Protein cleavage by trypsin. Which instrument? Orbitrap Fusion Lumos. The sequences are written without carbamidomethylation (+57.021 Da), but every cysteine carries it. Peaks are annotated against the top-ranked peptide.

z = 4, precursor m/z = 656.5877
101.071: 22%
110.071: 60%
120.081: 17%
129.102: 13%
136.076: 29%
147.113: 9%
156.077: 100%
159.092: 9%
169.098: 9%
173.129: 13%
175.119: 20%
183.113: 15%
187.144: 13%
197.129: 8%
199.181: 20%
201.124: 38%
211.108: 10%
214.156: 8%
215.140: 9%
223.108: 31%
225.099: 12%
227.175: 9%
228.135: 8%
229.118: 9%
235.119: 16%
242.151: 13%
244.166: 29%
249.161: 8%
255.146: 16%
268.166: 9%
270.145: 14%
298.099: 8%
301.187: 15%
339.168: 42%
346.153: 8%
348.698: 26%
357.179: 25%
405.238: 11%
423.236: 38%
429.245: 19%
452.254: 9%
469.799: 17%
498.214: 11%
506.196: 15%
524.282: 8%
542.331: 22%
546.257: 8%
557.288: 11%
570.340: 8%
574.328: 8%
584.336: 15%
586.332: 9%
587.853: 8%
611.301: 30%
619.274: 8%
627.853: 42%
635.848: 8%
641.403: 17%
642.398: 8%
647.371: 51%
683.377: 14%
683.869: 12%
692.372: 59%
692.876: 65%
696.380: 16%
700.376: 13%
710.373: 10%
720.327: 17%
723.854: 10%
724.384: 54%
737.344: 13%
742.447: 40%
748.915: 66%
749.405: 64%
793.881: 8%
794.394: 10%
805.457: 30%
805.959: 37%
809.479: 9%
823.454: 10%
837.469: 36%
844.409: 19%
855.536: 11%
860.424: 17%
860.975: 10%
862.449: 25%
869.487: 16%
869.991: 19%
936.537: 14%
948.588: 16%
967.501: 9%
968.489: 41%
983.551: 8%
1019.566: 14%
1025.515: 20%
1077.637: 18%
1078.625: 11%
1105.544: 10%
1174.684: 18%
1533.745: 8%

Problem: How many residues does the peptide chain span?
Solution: Residue count: 23.

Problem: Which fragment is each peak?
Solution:
156.08 y1 +H
255.15 y2 +V
423.24 y4 +PA
524.28 y5 +T
968.49 y9
1105.54 y10 +H
737.34 y13^2 +ACH
793.88 y14^2 +L
844.41 y15^2 +T
227.18 b2 +LL
611.30 b5 +SHC
724.38 b6 +L
837.47 b7 +L
936.54 b8 +V
1019.57 b9-H2O
199.18 a2
268.17 int. PAV
270.15 int. TPA
498.21 int. LSHC
506.20 int. ACHH
546.26 int. PAEFT
110.07 immonium H
120.08 immonium F

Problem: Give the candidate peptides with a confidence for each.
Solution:
* LLSHCLLVTLACHHPAEFTPAVH | 0.99

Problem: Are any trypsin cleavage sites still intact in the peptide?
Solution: None were missed.

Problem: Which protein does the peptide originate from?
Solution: Hemoglobin subunit alpha-1 (LOC113933387, A0A6J2EUE2), residues 101 to 123; number of other genes with the same peptide: 1.

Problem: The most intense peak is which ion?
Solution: m/z 156.077 represents y1, namely the last residue (H), charge 1+.

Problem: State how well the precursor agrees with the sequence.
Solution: Calculated m/z: 656.5873; error: +0.7 ppm.